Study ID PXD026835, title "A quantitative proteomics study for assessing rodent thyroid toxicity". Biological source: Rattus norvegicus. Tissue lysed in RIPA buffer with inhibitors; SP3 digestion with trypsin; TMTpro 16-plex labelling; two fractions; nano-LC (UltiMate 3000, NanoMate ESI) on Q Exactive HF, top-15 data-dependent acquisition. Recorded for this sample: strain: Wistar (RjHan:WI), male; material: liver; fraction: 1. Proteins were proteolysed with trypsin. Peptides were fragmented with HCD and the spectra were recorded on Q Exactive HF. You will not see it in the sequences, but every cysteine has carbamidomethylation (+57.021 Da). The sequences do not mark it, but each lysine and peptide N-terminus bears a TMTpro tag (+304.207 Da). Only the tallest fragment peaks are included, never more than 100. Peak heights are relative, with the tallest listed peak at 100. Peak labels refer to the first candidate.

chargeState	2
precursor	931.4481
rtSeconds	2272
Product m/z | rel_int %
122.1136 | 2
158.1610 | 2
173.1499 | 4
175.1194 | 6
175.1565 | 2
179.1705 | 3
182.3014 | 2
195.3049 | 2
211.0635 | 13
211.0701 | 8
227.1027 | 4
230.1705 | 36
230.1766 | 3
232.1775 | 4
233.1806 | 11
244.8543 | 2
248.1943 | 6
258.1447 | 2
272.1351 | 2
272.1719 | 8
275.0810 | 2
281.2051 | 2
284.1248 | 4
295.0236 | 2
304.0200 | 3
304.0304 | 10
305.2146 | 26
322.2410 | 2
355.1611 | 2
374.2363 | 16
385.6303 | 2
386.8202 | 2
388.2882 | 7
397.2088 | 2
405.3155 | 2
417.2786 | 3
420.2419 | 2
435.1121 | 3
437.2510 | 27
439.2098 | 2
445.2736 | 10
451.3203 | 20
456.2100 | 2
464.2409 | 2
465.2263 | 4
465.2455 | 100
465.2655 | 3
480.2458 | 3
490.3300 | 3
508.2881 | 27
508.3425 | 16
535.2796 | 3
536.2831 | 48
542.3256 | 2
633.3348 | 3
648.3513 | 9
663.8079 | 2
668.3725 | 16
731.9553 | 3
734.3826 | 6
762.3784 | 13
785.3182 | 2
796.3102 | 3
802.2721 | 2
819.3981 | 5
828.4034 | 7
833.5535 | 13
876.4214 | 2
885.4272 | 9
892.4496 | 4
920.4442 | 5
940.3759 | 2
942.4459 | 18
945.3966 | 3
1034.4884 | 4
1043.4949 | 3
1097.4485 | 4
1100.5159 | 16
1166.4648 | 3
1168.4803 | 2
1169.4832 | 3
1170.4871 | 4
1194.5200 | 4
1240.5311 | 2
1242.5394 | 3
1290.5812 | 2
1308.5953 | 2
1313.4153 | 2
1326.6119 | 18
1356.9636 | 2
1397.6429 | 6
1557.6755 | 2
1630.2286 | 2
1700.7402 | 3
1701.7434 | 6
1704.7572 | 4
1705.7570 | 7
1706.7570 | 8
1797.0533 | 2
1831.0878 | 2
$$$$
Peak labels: 451.32 [y1] | 508.34 [y2] | 668.37 [y3] | 828.40 [y4] | 885.43 [y5] | 942.45 [y6] | 1043.49 [y7] | 1100.52 [y8] | 1326.61 [y10] | 663.81 [y10^2] | 1397.64 [y11] | 465.25 [b1] | 536.28 [b2] | 633.33 [b3] | 762.38 [b4] | 819.40 [b5] | 920.44 [b6] | 1034.49 [b8] | 1194.52 [b9] | 490.33 [y2-H2O] | 1308.60 [y10-H2O] | 437.25 [a1] | 508.29 [a2] | 734.38 [a4] | 892.45 [a6] | 227.10 [int(PE)] | 275.08 [int(GGC)] | 284.12 [int(PEG)] | 355.16 [int(APEG)] | 435.11 [int(GGCC)] | 305.21 [tag ion]
Assignment: CAPEGTGGCCGK 99%
Modifications: only the fixed ones; Monoisotopic mass: 1860.8778 Da; Intensity explained: 58%; Bonds covered: 11 of 11; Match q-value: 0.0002; From protein: Arsenite methyltransferase (As3mt, Q8VHT6); Species: Rattus norvegicus; Order not fixed by the main ion series: none